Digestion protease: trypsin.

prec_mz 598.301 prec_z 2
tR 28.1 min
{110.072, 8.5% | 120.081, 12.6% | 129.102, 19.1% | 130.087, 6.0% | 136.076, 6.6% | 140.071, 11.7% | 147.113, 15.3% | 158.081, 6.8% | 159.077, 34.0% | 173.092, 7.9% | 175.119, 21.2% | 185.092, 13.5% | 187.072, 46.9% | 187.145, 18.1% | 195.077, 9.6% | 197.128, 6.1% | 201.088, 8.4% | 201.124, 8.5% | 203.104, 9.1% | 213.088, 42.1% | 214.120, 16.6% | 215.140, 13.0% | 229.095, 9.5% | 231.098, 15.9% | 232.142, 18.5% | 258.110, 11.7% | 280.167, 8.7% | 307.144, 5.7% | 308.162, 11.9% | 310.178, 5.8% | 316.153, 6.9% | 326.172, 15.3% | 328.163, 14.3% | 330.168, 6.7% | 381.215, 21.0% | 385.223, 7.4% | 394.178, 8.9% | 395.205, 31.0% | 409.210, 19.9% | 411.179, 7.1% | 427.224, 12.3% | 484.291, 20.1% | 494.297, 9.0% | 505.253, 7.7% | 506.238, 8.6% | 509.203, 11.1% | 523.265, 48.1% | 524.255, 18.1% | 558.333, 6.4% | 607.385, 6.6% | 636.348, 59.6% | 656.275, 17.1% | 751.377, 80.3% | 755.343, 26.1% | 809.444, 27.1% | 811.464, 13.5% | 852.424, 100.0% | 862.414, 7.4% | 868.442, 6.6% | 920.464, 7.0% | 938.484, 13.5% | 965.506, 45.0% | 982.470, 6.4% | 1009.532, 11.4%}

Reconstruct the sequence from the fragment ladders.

The neutral mass calculated from the precursor m/z 598.301 and charge 2+ is 1194.587 Da.

The y-ion series, read from the C-terminus, with a start of 19.018 (water plus a proton):
y1 175.119: +156.101 = R
y2 232.142: +57.023 = G
y3 395.205: +163.063 = Y
y4 523.265: +128.060 = Q
y5 636.348: +113.083 = L/I
y6 751.377: +115.029 = D
y7 852.424: +101.047 = T
y8 965.506: +113.082 = L/I
From the final y ion to the whole peptide (MH+): 230.09 = a gap that may be E + T (this step gives no order)

That gives [230.09]LTDLQYGR; these steps do not settle the rest. Any L could be I.

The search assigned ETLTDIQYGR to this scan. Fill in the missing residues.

ET accounts for the 230.09 gap (calc. 230.090).
Peptide mass: 1194.588 Da (calculated).

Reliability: confident, 99%
Peak identities: 852.424 = y7, 751.377 = y6, 636.348 = y5, 523.265 = y4, 965.506 = y8, 213.088 = b2-18, 395.205 = y3, 175.119 = y1, 232.142 = y2, 187.145 = int TL-28, 231.098 = b2, 326.172 = b3-18, 215.140 = int TL, 427.224 = b4-18, 203.104 = a2, 506.238 = y4-17, 505.253 = y4-18, 330.168 = int LTD, 136.076 = immonium Y, 197.128 = int TL-18